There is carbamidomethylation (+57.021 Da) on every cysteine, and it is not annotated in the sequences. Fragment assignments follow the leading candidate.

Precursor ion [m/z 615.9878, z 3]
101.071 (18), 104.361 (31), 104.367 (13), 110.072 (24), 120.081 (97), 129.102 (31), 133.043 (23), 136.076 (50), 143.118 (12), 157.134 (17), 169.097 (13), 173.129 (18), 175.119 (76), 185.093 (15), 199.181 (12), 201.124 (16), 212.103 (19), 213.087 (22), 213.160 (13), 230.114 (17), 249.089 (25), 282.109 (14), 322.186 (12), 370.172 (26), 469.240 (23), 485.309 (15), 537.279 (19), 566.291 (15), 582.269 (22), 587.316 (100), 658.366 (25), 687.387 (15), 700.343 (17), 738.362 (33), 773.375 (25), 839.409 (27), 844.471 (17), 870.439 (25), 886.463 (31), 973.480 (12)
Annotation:
  175.119 y1
  537.279 y4
  700.343 y5
  973.480 y8
  185.093 b2
  370.172 b4
  469.240 b5
  566.291 b6
  282.109 b3-17
  101.071 imm(Q)
  136.076 imm(Y)
Candidate: SPNAVPPPLTATYYAQR
Assignment confidence: confident, 99%
Modifications: none; Calculated monoisotopic mass: 1844.9421 Da; Error: -0.3 ppm; Share of listed intensity explained: 27%; Cleavages seen: 8 of 16; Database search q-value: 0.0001; Source protein: Oxidoreductase, FAD/FMN dependent (L490_1540, A0ABR4R986); Residues: 29-45; Measured neutral mass: 1844.942 Da; Order taken from the database: S1-P2, N3-A4, P7-L9, T10-T12, Y14-Q16
Probably mixed in: KLTAAFQTVLADPEVSR, charge 3, m/z 616.01; its peaks: b5 485.309, y5 587.316, y7 773.375, y8 886.463

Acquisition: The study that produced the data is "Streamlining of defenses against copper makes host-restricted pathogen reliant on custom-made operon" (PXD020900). The sample was prepared from Bordetella bronchiseptica. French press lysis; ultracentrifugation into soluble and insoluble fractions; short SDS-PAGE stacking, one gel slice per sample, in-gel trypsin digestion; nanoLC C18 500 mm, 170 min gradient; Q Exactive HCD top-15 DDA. Sample conditions: material: cells; medium: Stainer-Scholte medium. The digesting enzyme was trypsin. Spectra from Q Exactive.